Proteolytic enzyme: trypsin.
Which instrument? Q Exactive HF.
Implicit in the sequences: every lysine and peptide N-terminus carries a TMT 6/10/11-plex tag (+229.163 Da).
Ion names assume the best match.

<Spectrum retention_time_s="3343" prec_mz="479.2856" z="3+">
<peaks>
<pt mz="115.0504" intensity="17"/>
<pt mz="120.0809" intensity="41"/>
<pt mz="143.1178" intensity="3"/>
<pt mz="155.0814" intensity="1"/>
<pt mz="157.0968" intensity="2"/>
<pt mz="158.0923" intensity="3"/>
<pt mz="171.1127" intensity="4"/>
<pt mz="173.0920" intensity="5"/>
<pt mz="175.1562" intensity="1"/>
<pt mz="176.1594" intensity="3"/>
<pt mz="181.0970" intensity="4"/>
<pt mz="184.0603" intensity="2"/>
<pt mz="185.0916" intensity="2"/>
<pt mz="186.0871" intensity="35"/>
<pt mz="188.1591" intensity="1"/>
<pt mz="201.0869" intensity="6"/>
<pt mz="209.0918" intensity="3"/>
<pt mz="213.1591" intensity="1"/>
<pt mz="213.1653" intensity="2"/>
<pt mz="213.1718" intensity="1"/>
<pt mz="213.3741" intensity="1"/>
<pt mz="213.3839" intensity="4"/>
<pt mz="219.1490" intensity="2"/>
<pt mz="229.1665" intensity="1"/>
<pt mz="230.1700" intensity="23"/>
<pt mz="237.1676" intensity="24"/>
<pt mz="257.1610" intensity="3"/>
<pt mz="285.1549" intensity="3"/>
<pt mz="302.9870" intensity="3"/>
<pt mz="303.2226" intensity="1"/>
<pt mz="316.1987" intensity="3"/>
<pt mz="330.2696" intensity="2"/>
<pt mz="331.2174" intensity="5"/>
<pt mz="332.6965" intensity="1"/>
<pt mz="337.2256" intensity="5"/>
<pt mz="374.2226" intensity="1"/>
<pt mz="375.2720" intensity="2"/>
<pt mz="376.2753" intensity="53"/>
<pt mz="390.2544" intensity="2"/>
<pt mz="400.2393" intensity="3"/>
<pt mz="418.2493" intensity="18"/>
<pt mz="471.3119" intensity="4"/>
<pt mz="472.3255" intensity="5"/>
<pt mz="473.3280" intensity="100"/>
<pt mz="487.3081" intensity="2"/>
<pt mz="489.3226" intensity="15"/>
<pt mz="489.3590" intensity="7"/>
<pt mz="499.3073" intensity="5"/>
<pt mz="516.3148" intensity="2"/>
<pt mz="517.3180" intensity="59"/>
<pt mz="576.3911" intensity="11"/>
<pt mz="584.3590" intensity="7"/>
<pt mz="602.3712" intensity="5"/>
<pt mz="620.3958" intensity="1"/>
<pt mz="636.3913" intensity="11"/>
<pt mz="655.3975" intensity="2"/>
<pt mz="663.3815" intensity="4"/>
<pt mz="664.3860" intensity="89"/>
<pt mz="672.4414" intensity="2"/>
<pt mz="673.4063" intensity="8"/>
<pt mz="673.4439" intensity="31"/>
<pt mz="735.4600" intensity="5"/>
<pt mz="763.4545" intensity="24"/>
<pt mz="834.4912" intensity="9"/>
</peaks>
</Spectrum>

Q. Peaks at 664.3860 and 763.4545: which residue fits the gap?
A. The separation is 99.0685, consistent with valine (V) at residue mass 99.0684.

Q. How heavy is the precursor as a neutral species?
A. Evaluating 3 × (m/z − 1.00728) gives 1434.835 Da.

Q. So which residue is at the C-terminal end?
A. Lysine, K.

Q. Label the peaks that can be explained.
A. 376.28 [y1] | 473.33 [y2] | 237.17 [y2(2+)] | 602.37 [y3] | 673.41 [y4] | 331.22 [b1] | 418.25 [b2] | 517.32 [b3] | 664.39 [b4] | 763.45 [b5] | 834.49 [b6] | 584.36 [y3-H2O] | 655.40 [y4-H2O] | 400.24 [b2-H2O] | 499.31 [b3-H2O] | 303.22 [a1] | 390.25 [a2] | 489.32 [a3] | 636.39 [a4] | 735.46 [a5] | 143.12 [internal-VA-CO] | 171.11 [internal-VA] | 173.09 [internal-AE-CO] | 201.09 [internal-AE] | 120.08 [imm F] | 230.17 [tag ion]

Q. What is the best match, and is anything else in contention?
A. TSVFVAEPK
Conf.: 0.99

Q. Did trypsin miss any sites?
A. Missed sites: 0.

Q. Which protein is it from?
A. Myosin-2 (MYH2, Q8MJV1), residues 36 to 44 (shared; other genes: 1).

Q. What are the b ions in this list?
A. b1, b2, b3, b4, b5 and b6.

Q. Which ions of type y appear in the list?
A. y1, y2, y3 and y4.